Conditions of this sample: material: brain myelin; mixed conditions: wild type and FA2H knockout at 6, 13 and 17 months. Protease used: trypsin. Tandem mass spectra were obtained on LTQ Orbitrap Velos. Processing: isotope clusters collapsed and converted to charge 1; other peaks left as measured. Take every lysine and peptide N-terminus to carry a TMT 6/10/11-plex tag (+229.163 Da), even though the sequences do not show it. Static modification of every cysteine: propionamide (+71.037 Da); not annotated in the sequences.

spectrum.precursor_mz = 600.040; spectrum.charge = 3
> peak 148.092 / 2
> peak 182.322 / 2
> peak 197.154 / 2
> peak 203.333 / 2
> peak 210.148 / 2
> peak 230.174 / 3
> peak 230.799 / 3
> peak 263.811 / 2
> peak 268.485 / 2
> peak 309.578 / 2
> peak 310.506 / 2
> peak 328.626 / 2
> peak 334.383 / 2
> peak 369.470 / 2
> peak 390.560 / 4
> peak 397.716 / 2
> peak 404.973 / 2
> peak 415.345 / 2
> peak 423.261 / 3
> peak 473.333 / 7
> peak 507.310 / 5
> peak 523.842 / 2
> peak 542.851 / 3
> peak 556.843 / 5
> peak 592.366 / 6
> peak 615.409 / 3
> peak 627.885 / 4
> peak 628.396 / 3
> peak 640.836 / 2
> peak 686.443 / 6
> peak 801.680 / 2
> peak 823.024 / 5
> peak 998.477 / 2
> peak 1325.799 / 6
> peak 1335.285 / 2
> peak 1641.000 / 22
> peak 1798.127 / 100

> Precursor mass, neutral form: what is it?
1797.098 Da, from (m/z − 1.00728) × 3.

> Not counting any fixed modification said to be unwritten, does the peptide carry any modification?
The answer is no.

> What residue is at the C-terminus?
It is lysine (K).

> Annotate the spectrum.
mz,ion
473.33,y2
615.41,y4
686.44,y5
423.26,b3++
507.31,b5++
556.84,b6++
592.37,b7++
627.89,b8++
1325.80,b9
1798.13,precursor
230.17,cleaved tag

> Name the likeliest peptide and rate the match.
{"EEKPAVAAAPK": "99%"}

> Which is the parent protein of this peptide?
Alpha-crystallin B chain (Cryab, P23927), residues 164 to 174.

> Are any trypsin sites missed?
No site was missed.

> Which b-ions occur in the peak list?
b3, b5, b6, b7, b8 and b9.

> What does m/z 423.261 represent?
You are looking at b3++ at m/z 423.261, which corresponds to the first 3 residues (EEK), charge 2+.